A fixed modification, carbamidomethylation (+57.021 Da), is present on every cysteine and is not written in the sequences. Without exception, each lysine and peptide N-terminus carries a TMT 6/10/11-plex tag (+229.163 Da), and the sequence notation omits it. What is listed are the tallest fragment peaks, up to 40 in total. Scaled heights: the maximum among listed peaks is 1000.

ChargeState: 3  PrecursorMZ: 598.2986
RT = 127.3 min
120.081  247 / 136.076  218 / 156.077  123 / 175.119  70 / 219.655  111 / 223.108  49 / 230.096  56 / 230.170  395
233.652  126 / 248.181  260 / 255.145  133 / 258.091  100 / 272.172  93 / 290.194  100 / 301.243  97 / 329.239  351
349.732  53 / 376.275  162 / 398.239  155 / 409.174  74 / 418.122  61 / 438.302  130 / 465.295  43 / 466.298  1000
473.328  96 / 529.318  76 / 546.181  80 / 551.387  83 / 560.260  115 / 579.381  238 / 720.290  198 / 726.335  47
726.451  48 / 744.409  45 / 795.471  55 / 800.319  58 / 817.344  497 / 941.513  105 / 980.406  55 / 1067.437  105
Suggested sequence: VHLFSYPCCQPR
Confidence: 99%
Chemical formula: C77[13C]4H122N21[15N]O20S2 | Explained intensity: 81% | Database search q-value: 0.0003 | Observed mass: 1791.874 Da
Identified fragments: y(1) at 175.119 | y(2) at 272.172 | y(4) at 560.260 | y(5) at 720.290 | y(6) at 817.344 | y(6)++ at 409.174 | y(7) at 980.406 | y(8) at 1067.437 | b(1) at 329.239 | b(2) at 466.298 | b(2)++ at 233.652 | b(3) at 579.381 | b(3)++ at 290.194 | b(4) at 726.451 | y(2)-NH3 at 255.145 | y(6)-NH3 at 800.319 | b(5)-H2O at 795.471 | b(5)-H2O++ at 398.239 | a(1) at 301.243 | a(2) at 438.302 | a(3) at 551.387 | PC-CO internal at 230.096 | PC internal at 258.091 | PCC internal at 418.122 | PCCQ internal at 546.181 | imm. F at 120.081 | imm. Y at 136.076 | tag ion at 230.170

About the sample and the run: The specimen is from Homo sapiens. Experimental condition: material: lung tissue; clinical group: never-smoker lung adenocarcinoma without EGFR or ALK alteration; extract: tryptic peptides, high-pH reversed-phase fraction, global proteome; fraction: 23. Peptides were produced with trypsin as the protease. Precursors were fragmented using HCD; instrument: Q Exactive.